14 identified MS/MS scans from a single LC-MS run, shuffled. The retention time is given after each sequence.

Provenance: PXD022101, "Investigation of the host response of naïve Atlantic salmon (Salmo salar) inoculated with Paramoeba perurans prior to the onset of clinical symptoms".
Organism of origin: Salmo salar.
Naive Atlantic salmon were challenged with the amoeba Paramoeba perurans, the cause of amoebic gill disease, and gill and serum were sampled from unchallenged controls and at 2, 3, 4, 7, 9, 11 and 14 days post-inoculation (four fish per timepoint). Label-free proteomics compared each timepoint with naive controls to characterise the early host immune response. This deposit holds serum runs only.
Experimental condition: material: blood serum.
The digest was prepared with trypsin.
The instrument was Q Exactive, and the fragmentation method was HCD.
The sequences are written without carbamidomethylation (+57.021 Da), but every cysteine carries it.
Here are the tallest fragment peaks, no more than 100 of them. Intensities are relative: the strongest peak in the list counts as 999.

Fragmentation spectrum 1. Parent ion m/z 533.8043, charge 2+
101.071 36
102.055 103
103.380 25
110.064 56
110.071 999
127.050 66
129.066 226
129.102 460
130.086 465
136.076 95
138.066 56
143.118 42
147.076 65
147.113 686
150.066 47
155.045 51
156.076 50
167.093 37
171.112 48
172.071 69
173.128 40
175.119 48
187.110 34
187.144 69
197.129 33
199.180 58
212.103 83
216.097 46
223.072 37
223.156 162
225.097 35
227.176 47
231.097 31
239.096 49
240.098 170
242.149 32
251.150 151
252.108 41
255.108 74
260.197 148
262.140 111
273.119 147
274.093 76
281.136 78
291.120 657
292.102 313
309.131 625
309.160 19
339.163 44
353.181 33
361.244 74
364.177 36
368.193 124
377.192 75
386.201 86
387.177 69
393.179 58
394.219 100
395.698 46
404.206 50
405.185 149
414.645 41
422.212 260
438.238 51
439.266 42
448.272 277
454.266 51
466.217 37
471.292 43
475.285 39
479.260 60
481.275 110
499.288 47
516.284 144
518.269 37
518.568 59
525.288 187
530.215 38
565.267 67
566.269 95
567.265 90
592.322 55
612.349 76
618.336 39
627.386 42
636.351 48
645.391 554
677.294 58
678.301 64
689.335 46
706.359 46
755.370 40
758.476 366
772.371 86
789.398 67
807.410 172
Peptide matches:
1) GNHLIGNTIK (very strong)
Peak assignments: 110.071 = immonium H | 147.113 = y1 | 291.120 = b3-H2O | 309.131 = b3 | 645.391 = y6 | 130.086 = y1-NH3 | 129.102 = y1-H2O | 758.476 = y7 | 292.102 = b3-NH3 | 448.272 = y8++ | 422.212 = b4 | 525.288 = precursor-NH3++ | 807.410 = b8 | 223.156 = int HL-CO | 251.150 = int HL | 405.185 = b4-NH3 | 260.197 = y2 | 273.119 = int GNT | 394.219 = a4 | 386.201 = int IGNT | 281.136 = a3 | 255.108 = int GNT-H2O | 361.244 = y3 | 172.071 = b2 | 789.398 = b8-H2O | 199.180 = int LI-CO | 592.322 = b6 | 155.045 = b2-NH3 | 404.206 = b8++ | 171.112 = int IG | 227.176 = int LI | 395.698 = b8-NH3++ | 689.335 = b7-NH3 | 706.359 = b7 | 216.097 = int NT | 627.386 = y6-H2O | 439.266 = y8-H2O++ | 143.118 = int IG-CO | 252.108 = int NH | 475.285 = y4 | 518.269 = b5-NH3
RT: 15.3 min

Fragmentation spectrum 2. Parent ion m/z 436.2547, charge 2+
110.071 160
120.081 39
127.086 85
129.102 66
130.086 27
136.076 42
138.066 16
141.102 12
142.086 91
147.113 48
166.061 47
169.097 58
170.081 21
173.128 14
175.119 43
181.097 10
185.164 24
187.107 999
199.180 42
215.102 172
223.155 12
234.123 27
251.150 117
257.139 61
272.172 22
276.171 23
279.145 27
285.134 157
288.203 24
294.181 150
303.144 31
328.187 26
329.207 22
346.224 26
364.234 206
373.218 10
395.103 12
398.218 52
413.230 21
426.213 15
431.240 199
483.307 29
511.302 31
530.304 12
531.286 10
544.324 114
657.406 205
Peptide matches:
1) DVIIHFK (very strong)
Peak assignments: 187.107 = a2 | 364.234 = int IIH | 657.406 = y5 | 431.240 = y3 | 215.102 = b2 | 110.071 = immonium H | 285.134 = int HF | 294.181 = y2 | 251.150 = int IH | 544.324 = y4 | 129.102 = y1-H2O | 257.139 = int HF-CO | 398.218 = int IHF | 147.113 = y1 | 120.081 = immonium F | 511.302 = int IIHF | 130.086 = y1-NH3 | 328.187 = b3 | 276.171 = y2-H2O | 329.207 = y5++ | 413.230 = y3-H2O | 223.155 = int IH-CO
RT: 27.8 min

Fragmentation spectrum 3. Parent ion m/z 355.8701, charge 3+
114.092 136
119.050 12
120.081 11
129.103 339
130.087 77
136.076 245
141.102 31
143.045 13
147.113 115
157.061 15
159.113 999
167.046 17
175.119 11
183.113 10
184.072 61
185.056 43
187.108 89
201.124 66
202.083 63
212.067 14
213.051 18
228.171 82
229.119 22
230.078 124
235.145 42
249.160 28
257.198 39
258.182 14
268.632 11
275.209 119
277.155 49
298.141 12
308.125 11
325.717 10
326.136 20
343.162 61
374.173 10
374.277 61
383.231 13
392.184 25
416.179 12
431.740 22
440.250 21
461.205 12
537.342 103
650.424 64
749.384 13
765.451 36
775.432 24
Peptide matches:
1) SVNDLYVKK (very strong)
Peak assignments: 159.113 = a2 | 129.103 = y1-H2O | 136.076 = immonium Y | 230.078 = int ND | 275.209 = y2 | 147.113 = y1 | 537.342 = y4 | 187.108 = b2 | 228.171 = int VK | 130.087 = y1-NH3 | 201.124 = int DL-CO | 650.424 = y5 | 202.083 = int ND-CO | 343.162 = int NDL | 374.277 = y3 | 277.155 = int LY | 257.198 = y2-H2O | 765.451 = y6 | 249.160 = int LY-CO | 392.184 = int DLY | 229.119 = int DL | 431.740 = y7-NH3++ | 440.250 = y7++ | 258.182 = y2-NH3 | 383.231 = y6++ | 416.179 = b4 | 325.717 = y5++
RT: 15.6 min

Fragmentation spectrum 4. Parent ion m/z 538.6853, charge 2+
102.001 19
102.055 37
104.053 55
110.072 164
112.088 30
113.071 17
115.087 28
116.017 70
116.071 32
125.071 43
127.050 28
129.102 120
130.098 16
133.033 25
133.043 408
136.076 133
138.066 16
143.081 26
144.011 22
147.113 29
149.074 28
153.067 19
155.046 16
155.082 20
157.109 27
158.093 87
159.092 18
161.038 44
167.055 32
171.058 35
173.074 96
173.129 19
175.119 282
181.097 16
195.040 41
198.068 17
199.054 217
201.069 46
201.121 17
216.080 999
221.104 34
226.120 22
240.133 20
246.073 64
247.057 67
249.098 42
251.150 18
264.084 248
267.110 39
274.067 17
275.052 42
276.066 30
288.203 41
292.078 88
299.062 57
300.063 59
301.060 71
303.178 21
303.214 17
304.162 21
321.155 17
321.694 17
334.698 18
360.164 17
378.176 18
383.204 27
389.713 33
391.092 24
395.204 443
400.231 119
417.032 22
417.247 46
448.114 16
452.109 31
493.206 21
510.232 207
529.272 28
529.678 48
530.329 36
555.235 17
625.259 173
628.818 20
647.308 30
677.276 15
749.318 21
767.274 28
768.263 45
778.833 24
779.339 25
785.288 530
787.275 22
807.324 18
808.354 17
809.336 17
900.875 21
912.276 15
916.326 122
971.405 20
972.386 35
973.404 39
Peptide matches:
1) CMCDDGYR (very strong)
Peak assignments: 785.288 = y6 | 395.204 = y3 | 133.043 = a1 | 175.119 = y1 | 264.084 = a2 | 510.232 = y4 | 625.259 = y5 | 136.076 = immonium Y | 916.326 = y7 | 292.078 = b2 | 158.093 = y1-NH3 | 104.053 = immonium M | 529.678 = precursor-H2O++ | 768.263 = y6-NH3 | 452.109 = b3 | 276.066 = int CD | 112.088 = immonium R-NH3 | 767.274 = y6-H2O | 157.109 = y1-H2O | 391.092 = int CDD | 493.206 = y4-NH3 | 378.176 = y3-NH3 | 274.067 = b2-H2O | 321.155 = y2-NH3 | 448.114 = int CDDG
RT: 12.9 min

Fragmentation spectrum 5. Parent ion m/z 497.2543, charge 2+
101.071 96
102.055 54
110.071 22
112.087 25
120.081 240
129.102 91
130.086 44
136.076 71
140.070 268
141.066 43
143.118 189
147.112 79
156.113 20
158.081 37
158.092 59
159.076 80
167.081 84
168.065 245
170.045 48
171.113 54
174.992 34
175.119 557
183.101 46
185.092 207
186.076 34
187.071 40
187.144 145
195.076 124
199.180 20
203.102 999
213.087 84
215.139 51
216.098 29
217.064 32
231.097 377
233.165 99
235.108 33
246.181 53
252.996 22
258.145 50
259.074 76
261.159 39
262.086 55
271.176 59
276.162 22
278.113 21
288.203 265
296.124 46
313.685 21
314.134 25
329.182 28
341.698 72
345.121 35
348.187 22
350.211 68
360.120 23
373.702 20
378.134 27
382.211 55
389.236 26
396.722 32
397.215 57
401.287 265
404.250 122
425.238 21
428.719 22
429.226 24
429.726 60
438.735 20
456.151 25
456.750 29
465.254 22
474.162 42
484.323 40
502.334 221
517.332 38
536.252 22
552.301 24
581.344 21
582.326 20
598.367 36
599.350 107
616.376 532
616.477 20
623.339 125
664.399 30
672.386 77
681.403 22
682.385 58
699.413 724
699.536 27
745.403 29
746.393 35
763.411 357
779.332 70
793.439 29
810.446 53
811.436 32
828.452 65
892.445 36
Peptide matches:
1) TEM[Oxidation]NTLLR (very strong)
Peak assignments: 203.102 = a2 | 699.413 = y6-CH4SO | 175.119 = y1 | 616.376 = y5 | 231.097 = b2 | 763.411 = y6 | 401.287 = y3 | 288.203 = y2 | 502.334 = y4 | 187.144 = int TL-CO | 599.350 = y5-NH3 | 213.087 = b2-H2O | 350.211 = y6-CH4SO++ | 828.452 = y7-CH4SO | 271.176 = y2-NH3 | 158.092 = y1-NH3 | 262.086 = int M[Oxidation]N | 382.211 = y6++ | 102.055 = immonium E | 215.139 = int TL | 474.162 = b4-H2O | 484.323 = y4-H2O | 598.367 = y5-H2O | 746.393 = y6-NH3 | 745.403 = y6-H2O | 216.098 = int NT | 329.182 = int NTL | 378.134 = b3 | 314.134 = b3-CH4SO | 112.087 = immonium R-NH3 | 360.120 = b3-H2O | 465.254 = precursor-CH4SO++
RT: 17.1 min

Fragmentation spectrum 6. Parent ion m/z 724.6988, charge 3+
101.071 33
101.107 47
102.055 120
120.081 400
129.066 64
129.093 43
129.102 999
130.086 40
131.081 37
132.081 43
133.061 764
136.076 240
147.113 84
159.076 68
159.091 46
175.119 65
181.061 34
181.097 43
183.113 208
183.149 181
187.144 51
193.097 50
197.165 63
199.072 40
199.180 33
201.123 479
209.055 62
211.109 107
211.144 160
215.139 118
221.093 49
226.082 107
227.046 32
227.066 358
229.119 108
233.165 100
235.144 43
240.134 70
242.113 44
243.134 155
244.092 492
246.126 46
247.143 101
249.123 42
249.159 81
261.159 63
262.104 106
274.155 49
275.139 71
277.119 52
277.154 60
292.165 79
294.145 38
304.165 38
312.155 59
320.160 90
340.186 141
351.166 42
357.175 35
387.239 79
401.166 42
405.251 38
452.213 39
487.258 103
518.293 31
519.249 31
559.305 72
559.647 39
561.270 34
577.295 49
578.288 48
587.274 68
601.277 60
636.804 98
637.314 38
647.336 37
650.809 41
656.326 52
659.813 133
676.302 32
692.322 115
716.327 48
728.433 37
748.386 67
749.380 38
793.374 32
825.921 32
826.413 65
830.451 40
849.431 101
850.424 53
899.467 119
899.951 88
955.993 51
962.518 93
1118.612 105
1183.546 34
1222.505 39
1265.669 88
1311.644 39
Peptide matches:
1) KYLGDDTKDFKPLEFLEN (very strong)
Peak assignments: 133.061 = y1 | 244.092 = y2-H2O | 120.081 = immonium F | 136.076 = immonium Y | 340.186 = int PLE | 102.055 = immonium E | 899.467 = b15++ | 692.322 = b6 | 262.104 = y2 | 387.239 = b3-H2O | 292.165 = b2 | 275.139 = b2-NH3 | 656.326 = b11++ | 955.993 = b16++ | 577.295 = b5 | 274.155 = b2-H2O | 101.107 = a1 | 401.166 = int LGDD | 1311.644 = b11 | 405.251 = b3 | 647.336 = b11-H2O++ | 357.175 = y3-H2O | 1183.546 = b10 | 793.374 = b7 | 825.921 = b14++
RT: 44.3 min

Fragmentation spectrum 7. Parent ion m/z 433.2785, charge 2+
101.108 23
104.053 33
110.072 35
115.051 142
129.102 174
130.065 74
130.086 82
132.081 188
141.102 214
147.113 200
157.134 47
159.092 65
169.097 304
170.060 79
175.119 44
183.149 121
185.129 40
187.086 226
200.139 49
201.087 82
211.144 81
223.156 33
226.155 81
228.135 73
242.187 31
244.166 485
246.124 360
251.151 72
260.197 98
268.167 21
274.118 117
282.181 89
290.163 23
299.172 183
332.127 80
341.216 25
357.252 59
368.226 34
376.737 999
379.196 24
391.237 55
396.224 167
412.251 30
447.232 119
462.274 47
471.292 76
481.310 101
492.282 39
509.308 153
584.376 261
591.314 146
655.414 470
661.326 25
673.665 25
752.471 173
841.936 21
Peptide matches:
1) LPAINLPK (very strong)
Peak assignments: 376.737 = y7++ | 244.166 = y2 | 655.414 = y6 | 169.097 = int PA | 584.376 = y5 | 141.102 = int PA-CO | 147.113 = y1 | 299.172 = int AIN | 129.102 = y1-H2O | 752.471 = y7 | 396.224 = int PAIN | 509.308 = b5 | 183.149 = a2 | 481.310 = a5 | 282.181 = b3 | 130.086 = y1-NH3 | 211.144 = b2 | 226.155 = y2-H2O | 471.292 = y4 | 228.135 = int IN | 357.252 = y3 | 200.139 = int IN-CO | 157.134 = int AI-CO | 185.129 = int AI | 492.282 = b5-NH3 | 368.226 = y7-NH3++ | 341.216 = int INL | 101.108 = immonium K
RT: 32.5 min

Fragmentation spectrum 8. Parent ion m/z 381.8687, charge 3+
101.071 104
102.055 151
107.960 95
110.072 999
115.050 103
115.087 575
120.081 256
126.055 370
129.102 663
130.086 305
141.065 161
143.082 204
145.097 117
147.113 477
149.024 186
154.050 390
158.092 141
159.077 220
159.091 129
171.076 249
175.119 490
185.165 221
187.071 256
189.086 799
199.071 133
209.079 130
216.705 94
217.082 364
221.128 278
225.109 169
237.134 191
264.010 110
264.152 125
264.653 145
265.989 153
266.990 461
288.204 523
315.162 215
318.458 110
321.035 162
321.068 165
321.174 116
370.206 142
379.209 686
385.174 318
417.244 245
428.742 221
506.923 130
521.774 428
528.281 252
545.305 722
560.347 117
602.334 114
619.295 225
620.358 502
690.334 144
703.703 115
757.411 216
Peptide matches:
1) TGEVHGRYPK (very strong)
Peak assignments: 110.072 = immonium H | 379.209 = y6++ | 129.102 = y1-H2O | 620.358 = y5 | 147.113 = y1 | 521.774 = y9++ | 130.086 = y1-NH3 | 428.742 = y7++ | 159.077 = b2 | 757.411 = y6 | 141.065 = b2-H2O | 102.055 = immonium E
RT: 7.2 min

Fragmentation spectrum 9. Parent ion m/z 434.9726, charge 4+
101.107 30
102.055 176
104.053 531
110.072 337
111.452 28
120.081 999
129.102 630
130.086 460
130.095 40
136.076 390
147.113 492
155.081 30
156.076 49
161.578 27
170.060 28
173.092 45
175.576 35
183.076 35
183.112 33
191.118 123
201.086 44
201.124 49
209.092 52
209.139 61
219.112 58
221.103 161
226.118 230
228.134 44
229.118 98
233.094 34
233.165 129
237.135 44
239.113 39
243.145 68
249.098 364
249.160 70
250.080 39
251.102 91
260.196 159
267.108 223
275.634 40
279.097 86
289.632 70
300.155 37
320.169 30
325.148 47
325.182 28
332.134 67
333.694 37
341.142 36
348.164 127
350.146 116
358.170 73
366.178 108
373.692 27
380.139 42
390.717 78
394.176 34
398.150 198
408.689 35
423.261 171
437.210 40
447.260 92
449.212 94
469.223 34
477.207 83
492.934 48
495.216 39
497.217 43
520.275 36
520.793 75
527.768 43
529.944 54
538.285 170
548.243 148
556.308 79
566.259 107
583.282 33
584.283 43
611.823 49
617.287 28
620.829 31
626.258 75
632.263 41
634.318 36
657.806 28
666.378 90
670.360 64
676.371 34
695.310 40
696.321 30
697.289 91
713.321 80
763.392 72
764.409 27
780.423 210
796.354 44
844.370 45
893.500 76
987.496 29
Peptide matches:
1) MEHVEAFINKDYLK (very strong)
Peak assignments: 120.081 = immonium F | 129.102 = y1-H2O | 104.053 = immonium M | 147.113 = y1 | 130.086 = y1-NH3 | 136.076 = immonium Y | 249.098 = int EH-H2O | 110.072 = immonium H | 267.108 = int EH | 780.423 = y6 | 398.150 = b3 | 102.055 = immonium E | 423.261 = y3 | 538.285 = y4 | 260.196 = y2 | 348.164 = int EHV-H2O | 191.118 = int AF-CO | 366.178 = int EHV | 229.118 = int VE | 447.260 = y7++ | 251.102 = int DY-CO | 697.289 = b6 | 666.378 = y5 | 279.097 = int DY | 556.308 = y9++ | 390.717 = y6++ | 893.500 = y7 | 626.258 = b5 | 520.793 = y8++ | 358.170 = int NKD | 763.392 = y6-NH3 | 243.145 = int NK | 670.360 = y11++ | 209.139 = int HV-CO | 219.112 = int AF | 201.124 = int VE-CO | 611.823 = y10-H2O++ | 492.934 = y12+++ | 173.092 = int EA-CO | 844.370 = b7 | 237.135 = int HV | 201.086 = int EA | 228.134 = int IN | 497.217 = b4 | 380.139 = b3-H2O | 437.210 = int HVEA | 239.113 = int EH-CO | 495.216 = int EHVE | 300.155 = int VEA | 333.694 = y5++ | 520.275 = y4-H2O | 183.076 = int EA-H2O | 233.094 = a2 | 469.223 = a4 | 620.829 = y10++ | 101.107 = immonium K | 325.182 = y5-NH3++ | 657.806 = b11++
RT: 31.4 min

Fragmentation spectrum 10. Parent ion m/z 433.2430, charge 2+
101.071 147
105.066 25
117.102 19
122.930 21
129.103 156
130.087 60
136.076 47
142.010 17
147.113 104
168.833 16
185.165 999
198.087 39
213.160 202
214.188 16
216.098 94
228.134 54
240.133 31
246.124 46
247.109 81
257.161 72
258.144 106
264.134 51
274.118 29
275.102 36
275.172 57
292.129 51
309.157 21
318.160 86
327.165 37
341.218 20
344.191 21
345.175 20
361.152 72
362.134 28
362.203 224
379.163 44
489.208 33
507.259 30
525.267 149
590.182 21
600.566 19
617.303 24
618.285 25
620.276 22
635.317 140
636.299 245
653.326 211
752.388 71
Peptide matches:
1) LVQYSQK (very strong)
Peak assignments: 185.165 = a2 | 636.299 = y5-NH3 | 362.203 = y3 | 653.326 = y5 | 213.160 = b2 | 129.103 = y1-H2O | 525.267 = y4 | 101.071 = immonium Q | 635.317 = y5-H2O | 258.144 = y2-NH3 | 147.113 = y1 | 216.098 = int SQ | 318.160 = y5-H2O++ | 361.152 = int QYS-H2O | 257.161 = y2-H2O | 752.388 = y6 | 130.087 = y1-NH3 | 275.172 = y2 | 228.134 = int VQ | 264.134 = int QY-CO | 292.129 = int QY | 136.076 = immonium Y | 379.163 = int QYS | 198.087 = int SQ-H2O | 327.165 = y5++ | 507.259 = y4-H2O | 344.191 = y3-H2O | 345.175 = y3-NH3 | 341.218 = b3
RT: 11.3 min

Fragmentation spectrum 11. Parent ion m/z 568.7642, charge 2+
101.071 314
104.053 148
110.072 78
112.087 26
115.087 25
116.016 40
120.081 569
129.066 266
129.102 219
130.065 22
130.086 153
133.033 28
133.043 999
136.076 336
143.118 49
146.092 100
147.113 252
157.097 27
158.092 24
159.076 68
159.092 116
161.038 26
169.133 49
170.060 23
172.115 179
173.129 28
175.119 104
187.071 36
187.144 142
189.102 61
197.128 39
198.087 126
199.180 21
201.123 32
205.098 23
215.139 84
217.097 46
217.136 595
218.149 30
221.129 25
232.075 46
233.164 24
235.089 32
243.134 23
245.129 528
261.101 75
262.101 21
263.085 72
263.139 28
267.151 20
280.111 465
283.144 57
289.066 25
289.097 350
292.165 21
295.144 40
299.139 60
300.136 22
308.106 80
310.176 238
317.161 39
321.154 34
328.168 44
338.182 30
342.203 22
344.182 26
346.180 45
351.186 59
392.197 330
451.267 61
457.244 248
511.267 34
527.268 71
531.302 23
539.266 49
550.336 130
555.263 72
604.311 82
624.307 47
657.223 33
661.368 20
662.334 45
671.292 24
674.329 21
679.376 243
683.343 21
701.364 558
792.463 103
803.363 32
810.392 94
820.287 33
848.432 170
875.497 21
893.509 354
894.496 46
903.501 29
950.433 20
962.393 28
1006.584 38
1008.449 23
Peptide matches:
1) GACFPFFYK (very strong)
Peak assignments: 133.043 = immonium C(cam) | 120.081 = immonium F | 701.364 = y5 | 289.097 = b3 | 136.076 = immonium Y | 392.197 = int FPF | 101.071 = a2 | 129.066 = b2 | 147.113 = y1 | 457.244 = y3 | 310.176 = y2 | 129.102 = y1-H2O | 848.432 = y6 | 130.086 = y1-NH3 | 604.311 = y4 | 261.101 = a3 | 555.263 = int PFFY | 351.186 = y5++ | 539.266 = int FPFF | 292.165 = y2-H2O
RT: 43.3 min

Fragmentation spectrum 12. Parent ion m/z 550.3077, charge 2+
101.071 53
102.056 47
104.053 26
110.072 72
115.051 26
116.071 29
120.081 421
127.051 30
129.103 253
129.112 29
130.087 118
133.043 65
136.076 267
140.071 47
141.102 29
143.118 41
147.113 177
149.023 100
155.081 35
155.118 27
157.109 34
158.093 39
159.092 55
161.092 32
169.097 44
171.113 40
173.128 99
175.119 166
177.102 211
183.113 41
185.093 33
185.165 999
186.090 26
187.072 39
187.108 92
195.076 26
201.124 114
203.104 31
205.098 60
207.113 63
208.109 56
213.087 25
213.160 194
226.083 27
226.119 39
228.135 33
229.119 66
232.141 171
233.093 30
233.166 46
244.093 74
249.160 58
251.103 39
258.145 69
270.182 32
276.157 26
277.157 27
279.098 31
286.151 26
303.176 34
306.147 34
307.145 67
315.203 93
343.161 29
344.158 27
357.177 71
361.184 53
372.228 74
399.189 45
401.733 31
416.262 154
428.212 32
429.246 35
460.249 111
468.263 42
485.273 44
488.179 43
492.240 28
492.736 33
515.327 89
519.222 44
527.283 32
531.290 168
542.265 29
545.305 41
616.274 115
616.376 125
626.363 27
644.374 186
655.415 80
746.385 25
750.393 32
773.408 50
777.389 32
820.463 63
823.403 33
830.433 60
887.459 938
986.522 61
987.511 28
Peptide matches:
1) LVGGELAVEGR (very strong)
Peak assignments: 185.165 = a2 | 887.459 = y9 | 213.160 = b2 | 644.374 = y6 | 232.141 = y2 | 531.290 = y5 | 175.119 = y1 | 460.249 = y4 | 244.093 = int GGE | 357.177 = int GGEL | 986.522 = y10 | 830.433 = y8 | 361.184 = y3 | 773.408 = y7 | 102.056 = immonium E | 158.093 = y1-NH3 | 157.109 = y1-H2O | 270.182 = b3 | 343.161 = int VGGE | 129.112 = immonium R | 226.083 = int GGE-H2O | 344.158 = y3-NH3 | 626.363 = y6-H2O
RT: 24.8 min

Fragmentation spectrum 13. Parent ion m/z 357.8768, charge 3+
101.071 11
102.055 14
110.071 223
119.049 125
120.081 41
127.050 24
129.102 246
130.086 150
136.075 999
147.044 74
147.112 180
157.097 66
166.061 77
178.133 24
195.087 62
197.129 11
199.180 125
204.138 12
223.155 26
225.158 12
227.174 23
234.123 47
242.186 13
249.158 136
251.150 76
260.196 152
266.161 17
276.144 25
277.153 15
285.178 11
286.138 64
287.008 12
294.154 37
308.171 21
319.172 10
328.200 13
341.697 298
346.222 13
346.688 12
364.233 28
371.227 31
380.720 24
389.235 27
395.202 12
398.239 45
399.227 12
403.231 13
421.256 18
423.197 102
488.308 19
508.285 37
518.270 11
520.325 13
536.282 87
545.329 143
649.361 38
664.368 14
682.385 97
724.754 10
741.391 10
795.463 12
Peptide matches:
1) YIIHGVELK (very strong)
Peak assignments: 136.075 = immonium Y | 341.697 = y6++ | 129.102 = y1-H2O | 110.071 = immonium H | 147.112 = y1 | 260.196 = y2 | 130.086 = y1-NH3 | 545.329 = y5 | 249.158 = a2 | 199.180 = int II-CO | 423.197 = int HGVE | 682.385 = y6 | 251.150 = int IH | 157.097 = int GV | 286.138 = int GVE | 195.087 = int HG | 398.239 = y7++ | 294.154 = int HGV | 371.227 = y3-H2O | 364.233 = int IIH | 389.235 = y3 | 223.155 = int IH-CO | 227.174 = int II | 308.171 = int IHG | 488.308 = y4 | 421.256 = int IIHG | 277.153 = b2 | 102.055 = immonium E | 664.368 = y6-H2O | 242.186 = y2-H2O | 795.463 = y7
RT: 27.5 min

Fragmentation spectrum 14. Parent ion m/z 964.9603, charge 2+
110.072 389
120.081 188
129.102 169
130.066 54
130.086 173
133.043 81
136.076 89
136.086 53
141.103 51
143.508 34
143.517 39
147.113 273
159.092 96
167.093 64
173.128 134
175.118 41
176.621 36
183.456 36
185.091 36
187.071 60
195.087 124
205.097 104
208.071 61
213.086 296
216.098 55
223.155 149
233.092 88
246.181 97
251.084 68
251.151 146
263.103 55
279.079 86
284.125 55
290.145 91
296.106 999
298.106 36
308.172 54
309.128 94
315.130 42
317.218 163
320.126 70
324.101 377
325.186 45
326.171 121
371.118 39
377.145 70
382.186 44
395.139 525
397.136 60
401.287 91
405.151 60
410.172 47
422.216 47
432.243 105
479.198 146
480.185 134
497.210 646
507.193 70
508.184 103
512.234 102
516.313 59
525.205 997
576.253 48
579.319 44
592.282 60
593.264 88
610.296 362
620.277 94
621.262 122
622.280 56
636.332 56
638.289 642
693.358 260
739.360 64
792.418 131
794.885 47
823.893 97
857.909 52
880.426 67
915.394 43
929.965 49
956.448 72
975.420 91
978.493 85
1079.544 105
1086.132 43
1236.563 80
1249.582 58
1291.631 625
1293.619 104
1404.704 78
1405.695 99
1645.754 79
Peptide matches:
1) DTNGHLPDTWVGGFDAVK (very strong)
Peak assignments: 525.205 = b5 | 497.210 = a5 | 638.289 = b6 | 1291.631 = y12 | 110.072 = immonium H | 610.296 = a6 | 147.113 = y1 | 693.358 = y7 | 120.081 = immonium F | 130.086 = y1-NH3 | 129.102 = y1-H2O | 317.218 = y3 | 792.418 = y8 | 621.262 = b6-NH3 | 326.171 = int LPD | 1079.544 = y10 | 432.243 = y4 | 508.184 = b5-NH3 | 1405.695 = y13 iso1 | 246.181 = y2 | 159.092 = immonium W | 620.277 = b6-H2O | 309.128 = int NGH | 978.493 = y9 | 1236.563 = b11 | 1404.704 = y13 | 956.448 = precursor-NH3++ | 507.193 = b5-H2O | 377.145 = int GGFD | 320.126 = int GFD | 636.332 = y6 | 308.172 = int GHL | 422.216 = int NGHL | 579.319 = y5 | 371.118 = b4-NH3
RT: 40.6 min